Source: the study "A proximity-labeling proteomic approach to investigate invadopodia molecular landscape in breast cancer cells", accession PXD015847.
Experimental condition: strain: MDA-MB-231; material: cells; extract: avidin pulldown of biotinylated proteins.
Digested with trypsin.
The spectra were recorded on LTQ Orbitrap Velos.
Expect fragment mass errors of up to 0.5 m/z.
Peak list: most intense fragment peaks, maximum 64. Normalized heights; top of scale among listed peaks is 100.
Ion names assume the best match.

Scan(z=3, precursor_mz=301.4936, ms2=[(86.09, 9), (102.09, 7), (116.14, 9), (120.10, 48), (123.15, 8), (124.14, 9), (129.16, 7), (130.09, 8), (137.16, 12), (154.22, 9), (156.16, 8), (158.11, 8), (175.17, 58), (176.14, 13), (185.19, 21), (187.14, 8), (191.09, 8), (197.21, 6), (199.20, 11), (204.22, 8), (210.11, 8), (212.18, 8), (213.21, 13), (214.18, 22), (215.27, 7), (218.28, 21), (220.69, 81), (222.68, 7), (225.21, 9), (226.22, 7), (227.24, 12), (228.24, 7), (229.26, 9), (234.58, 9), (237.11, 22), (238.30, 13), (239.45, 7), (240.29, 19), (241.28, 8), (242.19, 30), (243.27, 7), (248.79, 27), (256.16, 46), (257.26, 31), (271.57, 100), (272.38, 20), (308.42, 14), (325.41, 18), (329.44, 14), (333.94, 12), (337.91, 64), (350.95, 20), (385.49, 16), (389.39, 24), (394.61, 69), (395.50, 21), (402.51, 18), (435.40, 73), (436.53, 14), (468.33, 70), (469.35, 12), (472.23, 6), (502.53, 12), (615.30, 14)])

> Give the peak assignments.
175.17 y1 +R
435.40 y3 +FL
333.94 y5^2+ +AC[Carbamidomethyl]
402.51 y6^2+ +H
237.11 b2 +VH
468.33 b4 +AC[Carbamidomethyl]
234.58 b4^2+
615.30 b5 +F
158.11 y1-NH3
308.42 b5^2+ or b3
86.09 imm. L/I
120.10 imm. F
436.53 y3 isotope
469.35 b4 isotope

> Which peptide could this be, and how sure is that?
VHAC[Carbamidomethyl]FLR
ID confidence: 98%
Alternatives: none

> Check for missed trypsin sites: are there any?
No.

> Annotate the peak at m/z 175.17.
The identity of the m/z 175.17 peak is y1: the last residue (R), charge 1+.